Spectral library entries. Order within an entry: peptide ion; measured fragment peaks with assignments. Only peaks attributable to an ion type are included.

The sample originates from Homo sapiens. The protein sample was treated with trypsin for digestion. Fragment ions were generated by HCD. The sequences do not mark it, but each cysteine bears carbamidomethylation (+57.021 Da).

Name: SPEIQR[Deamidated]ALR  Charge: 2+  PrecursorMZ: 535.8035
101.072 6 imm. Q
102.056 26 imm. E
157.098 84 a2
158.093 4 y1-17
167.082 6 b2-18
175.120 34 y1
185.093 81 b2
199.109 20 int(PE-28)
227.104 43 int(PE)
242.151 4 int(IQ)
286.141 6 a3
288.205 14 y2
296.125 25 b3-18
314.136 100 b3
314.182 4 y5-17^2
340.188 10 int(PEI)
359.242 42 y3
399.225 13 a4
427.220 15 b4
483.774 35 y8-17^2
492.287 43 y8^2
499.301 13 y4-17
516.328 26 y4
527.291 16 precursor-17^2
555.281 5 b5
627.360 38 y5-17
644.387 89 y5
740.446 24 y6-17
757.471 79 y6
868.504 8 y7-18
869.489 28 y7-17
886.515 52 y7
Confidence: almost certain